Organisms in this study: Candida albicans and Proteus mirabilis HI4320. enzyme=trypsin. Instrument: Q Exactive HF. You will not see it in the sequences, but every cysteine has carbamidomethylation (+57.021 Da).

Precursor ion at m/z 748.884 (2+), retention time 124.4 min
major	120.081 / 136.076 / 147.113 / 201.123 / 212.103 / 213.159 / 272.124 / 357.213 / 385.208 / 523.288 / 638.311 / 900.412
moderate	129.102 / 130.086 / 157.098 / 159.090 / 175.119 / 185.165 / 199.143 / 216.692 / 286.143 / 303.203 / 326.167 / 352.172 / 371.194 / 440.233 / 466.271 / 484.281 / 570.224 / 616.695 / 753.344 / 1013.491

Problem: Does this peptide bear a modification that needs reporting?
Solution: Yes, list deamidation on N8.

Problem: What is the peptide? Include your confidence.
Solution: {"VGDIVIFN[+0.9840]DGYGVK": 0.99}

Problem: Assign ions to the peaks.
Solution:
  120.081 imm(F)
  129.102 a2
  130.086 y1-NH3
  136.076 imm(Y)
  147.113 y1
  157.098 b2
  185.165 IV-CO internal
  213.159 IV internal
  272.124 b3
  286.143 GDI internal
  303.203 y3
  357.213 a4
  385.208 b4
  466.271 y4
  484.281 b5
  523.288 y5
  638.311 y6
  753.344 y7
  900.412 y8
  1013.491 y9

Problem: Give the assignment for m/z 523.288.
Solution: The peak at m/z 523.288 is y5: the last 5 residues (GYGVK), charge 1+.

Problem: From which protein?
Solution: Co-chaperonin GroES (groES, B4EXE3, Proteus mirabilis), residues 61 to 74.